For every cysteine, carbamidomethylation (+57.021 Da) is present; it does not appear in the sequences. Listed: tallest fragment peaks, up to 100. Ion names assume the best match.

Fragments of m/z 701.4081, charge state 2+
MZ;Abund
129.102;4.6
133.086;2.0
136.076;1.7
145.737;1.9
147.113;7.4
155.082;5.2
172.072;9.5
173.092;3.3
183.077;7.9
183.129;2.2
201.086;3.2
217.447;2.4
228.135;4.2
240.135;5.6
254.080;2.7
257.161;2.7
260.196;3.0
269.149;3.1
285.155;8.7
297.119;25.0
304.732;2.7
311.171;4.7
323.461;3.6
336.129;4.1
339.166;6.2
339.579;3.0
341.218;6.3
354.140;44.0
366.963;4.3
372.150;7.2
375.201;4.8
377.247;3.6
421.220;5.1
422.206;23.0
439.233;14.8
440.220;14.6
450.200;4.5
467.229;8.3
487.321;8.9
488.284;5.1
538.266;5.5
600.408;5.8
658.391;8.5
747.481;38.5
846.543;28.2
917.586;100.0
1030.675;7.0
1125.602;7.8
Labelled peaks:
| m/z | ion |
|---|---|
| 147.11 | y1 +K |
| 260.20 | y2 +L |
| 487.32 | y4 +NL |
| 600.41 | y5 +I |
| 747.48 | y6 +F |
| 846.54 | y7 +V |
| 917.59 | y8 +A |
| 1030.68 | y9 +I |
| 201.09 | b2 +EA |
| 372.15 | b4 +NG |
| 129.10 | y1-18 |
| 183.08 | b2-18 |
| 297.12 | b3-18 |
| 354.14 | b4-18 |
| 467.23 | b5-18 |
| 538.27 | b6-18 |
| 1125.60 | b11-17 |
| 173.09 | a2 |
| 172.07 | internal-NG |
| 228.14 | internal-IN |
| 285.16 | internal-NGI |
| 341.22 | internal-INL |
| 375.20 | internal-FIN |
| 488.28 | internal-FINL |
Candidate: EANGIAVFINLLK
Match confidence: 0.99
Modified residues: none; Elemental formula: C65H108N16O18; Calculated mass: 1400.8028 Da; Bond coverage: 9 of 12; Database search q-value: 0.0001; Protein match: Armadillo-domain containing rhoptry protein (PF3D7_0414900, C0H4A5); Protein's organism: Plasmodium falciparum

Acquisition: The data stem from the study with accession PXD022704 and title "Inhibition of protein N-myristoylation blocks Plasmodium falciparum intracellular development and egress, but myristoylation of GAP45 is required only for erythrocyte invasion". Organism(s): Plasmodium falciparum 3D7. Sample details: strain: 3D7; material: schizont-stage parasites (saponin-lysed infected erythrocytes); treatment: vehicle (DMSO); time: 11 hours labelling, 34 to 45 hours post-invasion; medium: RPMI 1640 with Albumax II; extract: YnMyr-labelled proteins, neutravidin enriched. Peptides were produced with trypsin as the protease. Acquisition was done on Q Exactive.